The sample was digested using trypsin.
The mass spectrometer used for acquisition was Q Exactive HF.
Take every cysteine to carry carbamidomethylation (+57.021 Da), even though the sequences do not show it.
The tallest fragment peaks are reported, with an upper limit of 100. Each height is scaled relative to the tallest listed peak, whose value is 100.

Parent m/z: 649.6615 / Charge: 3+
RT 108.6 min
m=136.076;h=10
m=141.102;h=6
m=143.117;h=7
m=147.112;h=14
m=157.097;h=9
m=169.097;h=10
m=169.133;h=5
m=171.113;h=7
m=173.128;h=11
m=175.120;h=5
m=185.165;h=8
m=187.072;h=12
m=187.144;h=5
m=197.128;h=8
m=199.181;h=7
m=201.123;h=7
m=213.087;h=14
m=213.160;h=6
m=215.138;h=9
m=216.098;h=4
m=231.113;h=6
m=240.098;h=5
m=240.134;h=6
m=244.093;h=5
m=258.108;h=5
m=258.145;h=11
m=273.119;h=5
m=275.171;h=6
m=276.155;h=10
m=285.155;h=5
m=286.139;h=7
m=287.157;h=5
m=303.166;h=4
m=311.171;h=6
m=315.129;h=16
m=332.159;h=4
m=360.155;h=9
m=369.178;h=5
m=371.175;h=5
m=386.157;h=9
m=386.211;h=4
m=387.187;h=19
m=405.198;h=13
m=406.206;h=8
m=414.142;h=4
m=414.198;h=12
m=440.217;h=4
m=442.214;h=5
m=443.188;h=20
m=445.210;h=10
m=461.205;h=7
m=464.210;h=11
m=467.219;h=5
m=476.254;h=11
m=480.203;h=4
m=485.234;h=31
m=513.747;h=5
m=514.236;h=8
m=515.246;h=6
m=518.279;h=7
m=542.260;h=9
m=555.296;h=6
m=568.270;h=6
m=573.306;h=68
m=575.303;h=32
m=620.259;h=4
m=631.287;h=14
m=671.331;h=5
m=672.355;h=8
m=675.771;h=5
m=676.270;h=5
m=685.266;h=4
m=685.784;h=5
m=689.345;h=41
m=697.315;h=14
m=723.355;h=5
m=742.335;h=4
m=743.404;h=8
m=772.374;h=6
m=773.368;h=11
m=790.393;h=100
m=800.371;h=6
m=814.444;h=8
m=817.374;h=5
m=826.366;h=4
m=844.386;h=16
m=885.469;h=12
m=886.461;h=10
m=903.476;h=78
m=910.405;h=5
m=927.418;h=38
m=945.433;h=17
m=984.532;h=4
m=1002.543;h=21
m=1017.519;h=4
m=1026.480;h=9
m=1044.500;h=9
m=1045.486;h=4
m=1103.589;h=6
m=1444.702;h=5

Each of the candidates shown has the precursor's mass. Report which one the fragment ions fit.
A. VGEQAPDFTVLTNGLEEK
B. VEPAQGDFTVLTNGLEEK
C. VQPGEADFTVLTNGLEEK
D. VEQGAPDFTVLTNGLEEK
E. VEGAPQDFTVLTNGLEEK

Answer: A, VGEQAPDFTVLTNGLEEK.

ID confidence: high
Assignments:
147.112 → y1
276.155 → y2
405.198 → y3
518.279 → y4
575.303 → y5
689.345 → y6
790.393 → y7
903.476 → y8
1002.543 → y9
1103.589 → y10
157.097 → b2
286.139 → b3
414.198 → b4
485.234 → b5
697.315 → b7
844.386 → b8
945.433 → b9
1044.500 → b10
387.187 → y3-H2O
671.331 → y6-H2O
773.368 → y7-NH3
885.469 → y8-H2O
984.532 → y9-H2O
723.355 → y13-NH3 2+
467.219 → b5-H2O
826.366 → b8-H2O
927.418 → b9-H2O
1026.480 → b10-H2O
258.145 → a3
141.102 → int. AP-CO
143.117 → int. GL-CO
169.097 → int. AP
171.113 → int. GL
173.128 → int. TV-CO
185.165 → int. VL-CO
187.072 → int. GE
187.144 → int. LT-CO
197.128 → int. LT-H2O
201.123 → int. TV
213.087 → int. PD
213.160 → int. VL
215.138 → int. LT
216.098 → int. TN
240.098 → int. EQ-H2O
258.108 → int. EQ
273.119 → int. TNG
285.155 → int. NGL
315.129 → int. GEQ
360.155 → int. PDF
461.205 → int. PDFT